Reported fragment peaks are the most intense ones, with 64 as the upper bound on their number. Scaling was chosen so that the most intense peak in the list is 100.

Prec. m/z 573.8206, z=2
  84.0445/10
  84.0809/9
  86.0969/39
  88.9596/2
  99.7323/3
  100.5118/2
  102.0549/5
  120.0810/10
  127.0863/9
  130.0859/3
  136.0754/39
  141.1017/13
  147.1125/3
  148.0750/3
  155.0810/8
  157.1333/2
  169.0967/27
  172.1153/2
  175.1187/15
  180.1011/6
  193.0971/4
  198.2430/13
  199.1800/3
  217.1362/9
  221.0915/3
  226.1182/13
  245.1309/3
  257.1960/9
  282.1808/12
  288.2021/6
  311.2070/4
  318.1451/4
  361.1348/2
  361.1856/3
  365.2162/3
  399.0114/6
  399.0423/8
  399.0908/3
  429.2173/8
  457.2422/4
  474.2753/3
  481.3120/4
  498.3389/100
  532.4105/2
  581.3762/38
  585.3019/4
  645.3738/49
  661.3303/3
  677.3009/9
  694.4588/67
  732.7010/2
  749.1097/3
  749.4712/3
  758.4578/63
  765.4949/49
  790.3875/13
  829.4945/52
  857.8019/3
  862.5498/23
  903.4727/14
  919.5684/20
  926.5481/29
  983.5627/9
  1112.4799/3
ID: YGPALM[Oxidation]PILR
Assignment confidence: 0.99
Other possibilities: none found
Modifications: oxidation on M6
Monoisotopic mass: 1145.6267 Da
Matched intensity: 79%
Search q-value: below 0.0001
Protein: Succinate dehydrogenase [ubiquinone] cytochrome b small subunit (G4V6D5)
Location: 109-118
Protein's organism: Schistosoma mansoni
Neutral mass: 1145.627 Da
Residues the ladder does not order: P7-I8
Explained peaks: immonium L/I 86.0969, int GP-CO 127.0863, immonium Y 136.0754, int PA-CO 141.1017, int GP 155.0810, int PA 169.0967, y1 175.1187, a2 193.0971, b2 221.0915, int GPA 226.1182, int PAL 282.1808, y2 288.2021, b3 318.1451, int PALM[Oxidation] 429.2173, y4-NH3 481.3120, y4 498.3389, y5-CH4SO 581.3762, b6-CH4SO 585.3019, y5 645.3738, y6-CH4SO 694.4588, y6 758.4578, y7-CH4SO 765.4949, y7 829.4945, y8-CH4SO 862.5498, y9-CH4SO 919.5684, y8 926.5481, y9 983.5627

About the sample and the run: The sample originates from Schistosoma mansoni. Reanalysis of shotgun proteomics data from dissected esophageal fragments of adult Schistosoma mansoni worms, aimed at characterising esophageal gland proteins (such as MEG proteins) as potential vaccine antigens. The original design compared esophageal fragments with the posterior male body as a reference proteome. Conditions of this sample: material: esophageal fragment of adult worm; time: adult, 45 days after mouse infection. Proteolysis: trypsin. The spectra were recorded on Q Exactive HF.